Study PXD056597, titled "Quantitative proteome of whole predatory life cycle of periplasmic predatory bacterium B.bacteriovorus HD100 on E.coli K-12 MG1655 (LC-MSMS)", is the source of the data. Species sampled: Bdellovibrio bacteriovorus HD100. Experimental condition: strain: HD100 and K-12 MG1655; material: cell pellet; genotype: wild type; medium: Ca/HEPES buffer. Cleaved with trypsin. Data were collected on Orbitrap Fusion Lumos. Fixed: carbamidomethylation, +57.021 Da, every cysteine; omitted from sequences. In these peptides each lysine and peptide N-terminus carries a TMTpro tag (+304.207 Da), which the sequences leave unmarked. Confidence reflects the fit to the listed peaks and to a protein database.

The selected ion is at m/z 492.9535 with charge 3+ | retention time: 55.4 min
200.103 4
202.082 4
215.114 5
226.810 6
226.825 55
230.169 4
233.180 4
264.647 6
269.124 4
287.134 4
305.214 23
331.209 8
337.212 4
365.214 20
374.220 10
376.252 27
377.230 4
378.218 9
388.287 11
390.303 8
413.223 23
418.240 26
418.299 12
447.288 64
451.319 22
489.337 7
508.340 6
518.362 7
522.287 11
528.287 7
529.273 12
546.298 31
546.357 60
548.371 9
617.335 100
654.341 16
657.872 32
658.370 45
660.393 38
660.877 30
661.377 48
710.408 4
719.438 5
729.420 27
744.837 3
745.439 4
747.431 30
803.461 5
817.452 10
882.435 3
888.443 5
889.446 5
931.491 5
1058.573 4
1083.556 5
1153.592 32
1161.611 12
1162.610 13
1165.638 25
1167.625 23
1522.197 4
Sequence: AAVNSIAQSVGR - 99%
Modified residues: only the fixed ones; Chemical formula: C56[13C]7H110N18[15N]2O20; Explained intensity: 48%; Bonds covered: 9 of 11
Fragment ions: {"y3": 331.209, "y4": 418.240, "y5": 546.298, "y6": 617.335, "y8": 817.452, "y9": 931.491, "b1": 376.252, "b2": 447.288, "b3": 546.357, "b4": 660.393, "b5": 747.431, "y2-NH3": 215.114, "y5-H2O": 528.287, "y5-NH3": 529.273, "y5-H2O^2+": 264.647, "b5-H2O": 729.420, "a3": 518.362, "a5": 719.438, "internal AQ": 200.103, "internal NS": 202.082, "internal AQS-H2O": 269.124, "internal AQS": 287.134, "tag ion": 305.214}